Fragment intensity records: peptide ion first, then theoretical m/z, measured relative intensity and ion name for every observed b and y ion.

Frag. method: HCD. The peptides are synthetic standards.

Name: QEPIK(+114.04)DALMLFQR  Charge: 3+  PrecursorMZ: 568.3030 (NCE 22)
- 175.119,0.09 <y1>
- 258.108,0.37 <b2>
- 282.169,0.09 <y4++>
- 303.178,0.13 <y2>
- 347.689,0.25 <y5++>
- 404.231,0.10 <y6++>
- 448.727,0.12 <b7++>
- 450.246,0.95 <y3>
- 497.263,0.07 <y8++>
- 505.269,0.48 <b8++>
- 563.330,0.99 <y4>
- 570.790,0.12 <b9++>
- 694.370,0.98 <y5>
- 723.400,1.00 <y11++>
- 807.455,0.42 <y6>
- 896.447,0.07 <b7>
- 993.519,0.10 <y8>
- 1009.531,0.10 <b8>

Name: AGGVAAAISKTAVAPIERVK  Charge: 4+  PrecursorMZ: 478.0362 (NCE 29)
- 129.066,0.34 <b2>
- 147.113,0.05 <y1>
- 186.087,0.20 <b3>
- 285.156,0.18 <b4>
- 356.193,0.08 <b5>
- 371.235,1.00 <y6++>
- 402.282,0.03 <y3>
- 406.753,0.27 <y7++>
- 427.230,0.07 <b6>
- 433.598,0.01 <y12+++>
- 456.287,0.03 <y8++>
- 464.267,0.04 <b11++>
- 471.293,0.07 <y13+++>
- 491.806,0.02 <y9++>
- 494.972,0.10 <y14+++>
- 498.267,0.02 <b7>
- 499.785,0.02 <b12++>
- 518.651,0.16 <y15+++>
- 531.325,0.13 <y4>
- 542.330,0.57 <y10++>
- 549.319,0.02 <b13++>
- 575.352,0.05 <y17+++>
- 594.360,0.12 <y18+++>
- 606.377,0.05 <y11++>
- 613.367,0.19 <y19+++>
- 644.409,0.10 <y5>
- 649.893,0.18 <y12++>
- 706.435,0.16 <y13++>
- 741.462,0.58 <y6>
- 741.954,0.26 <y14++>
- 777.472,0.20 <y15++>
- 812.499,0.13 <y7>
- 812.991,0.23 <y16++>
- 911.567,0.04 <y8>
- 927.526,0.04 <b11>
- 982.604,0.02 <y9>
- 998.563,0.02 <b12>
- 1083.652,0.03 <y10>
- 1097.631,0.02 <b13>

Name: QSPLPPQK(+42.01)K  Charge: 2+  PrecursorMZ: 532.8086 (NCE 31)
- 147.113,0.07 <y1>
- 216.098,0.10 <b2>
- 313.151,0.01 <b3>
- 317.218,0.04 <y2>
- 320.195,0.27 <y5++>
- 425.263,0.08 <y7++>
- 426.235,0.02 <b4>
- 445.277,0.01 <y3>
- 468.779,0.02 <y8++>
- 523.287,0.06 <b5>
- 542.330,0.12 <y4>
- 639.382,1.00 <y5>
- 752.466,0.03 <y6>
- 849.519,0.27 <y7>
- 936.551,0.01 <y8>

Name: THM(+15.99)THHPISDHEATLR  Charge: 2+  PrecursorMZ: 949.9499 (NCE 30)
- 175.119,0.06 <y1>
- 239.114,0.06 <b2>
- 386.149,0.06 <b3>
- 460.288,0.09 <y4>
- 487.197,0.06 <b4>
- 624.256,0.16 <b5>
- 638.326,0.03 <y11++>
- 706.855,0.03 <y12++>
- 726.389,0.44 <y6>
- 757.379,0.06 <y13++>
- 761.315,0.41 <b6>
- 830.897,0.22 <y14++>
- 841.416,0.03 <y7>
- 899.426,0.06 <y15++>
- 928.448,0.12 <y8>
- 971.452,0.03 <b8>
- 1138.585,1.00 <y10>
- 1173.511,0.16 <b10>
- 1275.644,0.28 <y11>
- 1412.703,0.06 <y12>
- 1513.751,0.06 <y13>

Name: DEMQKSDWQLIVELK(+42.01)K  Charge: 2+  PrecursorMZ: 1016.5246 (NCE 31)
- 147.113,0.08 <y1>
- 245.077,0.72 <b2>
- 317.218,1.00 <y2>
- 376.117,0.32 <b3>
- 430.302,0.49 <y3>
- 504.176,0.14 <b4>
- 559.345,0.45 <y4>
- 574.737,0.12 <b9++>
- 631.280,0.28 <b10++>
- 658.413,0.53 <y5>
- 719.303,0.13 <b6>
- 764.940,0.31 <y12++>
- 771.497,0.34 <y6>
- 834.330,0.12 <b7>
- 884.582,0.26 <y7>
- 1012.640,0.10 <y8>
- 1198.719,0.30 <y9>
- 1261.552,0.13 <b10>
- 1313.746,0.10 <y10>
- 1400.778,0.61 <y11>
- 1473.704,0.09 <b12>
- 1528.873,0.14 <y12>

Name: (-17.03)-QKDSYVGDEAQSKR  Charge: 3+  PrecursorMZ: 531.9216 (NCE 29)
- 175.119,0.13 <y1>
- 195.627,0.03 <y3++>
- 240.134,0.48 <b2>
- 259.656,0.05 <y4++>
- 295.174,0.31 <y5++>
- 303.214,0.05 <y2>
- 352.666,0.03 <b6++>
- 355.161,0.31 <b3>
- 359.696,0.37 <y6++>
- 381.177,0.02 <b7++>
- 390.246,0.36 <y3>
- 417.209,0.14 <y7++>
- 438.690,0.01 <b8++>
- 442.193,0.16 <b4>
- 445.720,1.00 <y8++>
- 495.254,0.83 <y9++>
- 503.212,0.02 <b9++>
- 518.305,0.44 <y4>
- 576.786,0.33 <y10++>
- 589.342,0.35 <y5>
- 605.257,0.36 <b5>
- 620.302,0.35 <y11++>
- 677.815,0.55 <y12++>
- 704.325,0.17 <b6>
- 718.384,0.13 <y6>
- 761.346,0.03 <b7>
- 833.411,0.08 <y7>
- 876.373,0.17 <b8>
- 890.433,0.36 <y8>
- 989.501,0.06 <y9>
- 1005.416,0.08 <b9>
- 1076.453,0.02 <b10>

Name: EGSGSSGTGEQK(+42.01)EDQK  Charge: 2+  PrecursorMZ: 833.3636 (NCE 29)
- 147.113,0.16 <y1>
- 187.071,0.07 <b2>
- 274.103,0.04 <b3>
- 275.171,0.40 <y2>
- 390.198,0.33 <y3>
- 418.157,0.06 <b5>
- 519.241,0.51 <y4>
- 668.305,0.05 <y12++>
- 689.346,0.52 <y5>
- 817.405,0.34 <y6>
- 946.448,0.21 <y7>
- 1003.469,1.00 <y8>
- 1104.517,0.38 <y9>
- 1161.538,0.78 <y10>
- 1248.570,0.66 <y11>
- 1335.602,0.20 <y12>
- 1392.624,0.07 <y13>

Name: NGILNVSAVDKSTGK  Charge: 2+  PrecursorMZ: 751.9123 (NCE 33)
- 147.113,0.08 <y1>
- 172.072,0.65 <b2>
- 204.134,0.11 <y2>
- 285.156,1.00 <b3>
- 305.182,0.07 <y3>
- 392.214,0.16 <y4>
- 398.240,0.07 <b4>
- 512.283,0.05 <b5>
- 520.309,0.22 <y5>
- 553.296,0.05 <y11++>
- 609.838,0.06 <y12++>
- 611.351,0.07 <b6>
- 635.336,0.16 <y6>
- 666.380,0.02 <y13++>
- 734.404,0.13 <y7>
- 805.441,0.16 <y8>
- 892.473,0.65 <y9>
- 991.542,0.21 <y10>
- 1105.585,0.30 <y11>
- 1218.669,0.30 <y12>